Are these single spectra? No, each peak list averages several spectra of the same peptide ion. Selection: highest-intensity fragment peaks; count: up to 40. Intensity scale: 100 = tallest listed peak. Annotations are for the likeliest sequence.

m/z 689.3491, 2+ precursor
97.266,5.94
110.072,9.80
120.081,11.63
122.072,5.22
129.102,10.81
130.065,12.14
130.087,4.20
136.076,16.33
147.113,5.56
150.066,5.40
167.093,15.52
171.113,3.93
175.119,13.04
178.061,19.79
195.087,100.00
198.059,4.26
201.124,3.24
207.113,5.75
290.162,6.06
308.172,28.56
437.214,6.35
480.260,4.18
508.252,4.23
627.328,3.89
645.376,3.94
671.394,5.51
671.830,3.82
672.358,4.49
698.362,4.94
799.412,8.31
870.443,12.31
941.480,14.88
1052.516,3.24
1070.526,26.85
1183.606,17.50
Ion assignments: 175.119 = y1 | 480.260 = y4 | 627.328 = y5 | 698.362 = y6 | 799.412 = y7 | 870.443 = y8 | 941.480 = y9 | 1070.526 = y10 | 1183.606 = y11 | 195.087 = b2 | 308.172 = b3 | 437.214 = b4 | 508.252 = b5 | 1052.516 = y10-18 | 290.162 = b3-18 | 167.093 = a2 | 110.072 = immonium H | 120.081 = immonium F
Potential peptides:
1) GHIEAATAFGFTR (very high)
Modifications: none
Molecular formula: C62H92N18O18
Matched intensity: 71%
Backbone bonds with an ion: 9 of 12
From protein: Histidine/lysine/arginine/ornithine transport system permease protein HisQ (hisQ, P52094)
Location: 122-134
Species: Escherichia coli

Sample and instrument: Sample origin: Escherichia coli. Fragmentation was carried out by HCD.